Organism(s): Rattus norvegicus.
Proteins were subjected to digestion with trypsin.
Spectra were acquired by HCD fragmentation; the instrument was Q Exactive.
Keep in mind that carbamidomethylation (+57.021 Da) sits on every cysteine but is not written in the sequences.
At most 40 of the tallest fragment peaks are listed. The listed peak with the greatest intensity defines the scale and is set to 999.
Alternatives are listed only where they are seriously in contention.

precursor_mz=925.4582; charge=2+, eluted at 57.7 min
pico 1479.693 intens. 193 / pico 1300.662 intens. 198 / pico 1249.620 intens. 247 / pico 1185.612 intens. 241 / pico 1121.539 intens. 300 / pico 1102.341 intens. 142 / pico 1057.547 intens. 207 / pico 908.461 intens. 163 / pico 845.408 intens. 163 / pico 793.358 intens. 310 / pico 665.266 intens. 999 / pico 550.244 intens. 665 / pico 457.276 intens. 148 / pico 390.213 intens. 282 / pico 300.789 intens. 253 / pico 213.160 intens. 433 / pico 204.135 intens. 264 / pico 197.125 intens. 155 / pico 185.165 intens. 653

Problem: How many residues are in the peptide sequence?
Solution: Peptide length = 16 residues.

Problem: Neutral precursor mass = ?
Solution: 1848.902 Da = 2 × (m/z − 1.00728).

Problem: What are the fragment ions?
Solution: 185.165 a2; 204.135 y2; 213.160 b2; 390.213 y3; 457.276 int KTNI; 550.244 y4; 665.266 y5; 793.358 y6; 1057.547 b10; 1121.539 y9; 1249.620 y10; 1300.662 b12; 1479.693 y12

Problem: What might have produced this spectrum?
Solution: VLSADDKTNIKN(deam)CWGK (confidence 0.99)

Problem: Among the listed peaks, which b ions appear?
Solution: b2, b10 and b12.

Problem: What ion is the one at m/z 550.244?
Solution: m/z 550.244 represents y4, namely the last 4 residues (CWGK), charge 1+.

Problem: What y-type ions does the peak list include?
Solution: y2, y3, y4, y5, y6, y9, y10 and y12.

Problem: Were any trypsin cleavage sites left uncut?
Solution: 2 skipped, after K7 and K11.